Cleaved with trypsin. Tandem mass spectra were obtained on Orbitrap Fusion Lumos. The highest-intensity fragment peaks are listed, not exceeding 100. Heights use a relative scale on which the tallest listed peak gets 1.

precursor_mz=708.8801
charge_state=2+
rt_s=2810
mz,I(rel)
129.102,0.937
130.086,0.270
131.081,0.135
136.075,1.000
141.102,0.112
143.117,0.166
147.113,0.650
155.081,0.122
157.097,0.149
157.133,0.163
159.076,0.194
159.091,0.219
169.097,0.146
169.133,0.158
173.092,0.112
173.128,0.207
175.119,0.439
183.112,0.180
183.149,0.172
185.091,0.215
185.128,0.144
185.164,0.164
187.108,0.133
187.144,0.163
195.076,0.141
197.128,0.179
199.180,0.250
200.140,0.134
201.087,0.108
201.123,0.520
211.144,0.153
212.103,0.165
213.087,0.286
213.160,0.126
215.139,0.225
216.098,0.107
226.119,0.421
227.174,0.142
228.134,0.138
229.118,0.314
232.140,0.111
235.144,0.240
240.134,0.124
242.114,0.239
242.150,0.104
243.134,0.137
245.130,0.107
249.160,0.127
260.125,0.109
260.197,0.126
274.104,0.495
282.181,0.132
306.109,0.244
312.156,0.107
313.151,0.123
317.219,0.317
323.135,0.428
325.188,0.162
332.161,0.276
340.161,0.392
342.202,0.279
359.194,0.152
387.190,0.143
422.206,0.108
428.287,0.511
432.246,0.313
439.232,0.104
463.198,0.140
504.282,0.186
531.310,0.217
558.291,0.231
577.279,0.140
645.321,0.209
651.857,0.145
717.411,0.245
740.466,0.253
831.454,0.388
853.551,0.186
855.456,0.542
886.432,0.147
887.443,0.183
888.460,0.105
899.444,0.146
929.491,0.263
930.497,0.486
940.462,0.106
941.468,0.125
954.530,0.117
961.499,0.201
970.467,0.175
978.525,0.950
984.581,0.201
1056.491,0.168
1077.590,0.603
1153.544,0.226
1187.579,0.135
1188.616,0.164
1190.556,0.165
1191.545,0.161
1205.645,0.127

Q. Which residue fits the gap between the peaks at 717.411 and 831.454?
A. Gap of 114.043 observed, consistent with residue mass 114.043 for asparagine (N).

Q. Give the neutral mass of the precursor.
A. 1415.746 Da. Working: subtract the proton mass 1.00728 from the m/z, then multiply by 2.

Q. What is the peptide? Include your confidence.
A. {"NPQVFNSVVDGLK": 0.99}

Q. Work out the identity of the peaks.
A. {"y1+ +K": 147.113, "y2+ +L": 260.197, "y3+ +G": 317.219, "y4+ +D": 432.246, "y5+ +V": 531.310, "y7+ +SV": 717.411, "y8+ +N": 831.454, "y9+ +F": 978.525, "y10+ +V": 1077.590, "y11+ +Q": 1205.645, "y12++ +P": 651.857, "b2+ +NP": 212.103, "b3+ +Q": 340.161, "b4+ +V": 439.232, "b8+": 886.432, "y1-H2O+": 129.102, "y1-NH3+": 130.086, "y9-NH3+": 961.499, "y11-NH3+": 1188.616, "b2-NH3+": 195.076, "b3-NH3+": 323.135, "b4-NH3+": 422.206, "int PQV": 325.188}

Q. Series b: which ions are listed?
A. b2, b3, b4 and b8.

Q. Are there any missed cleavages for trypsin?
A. None.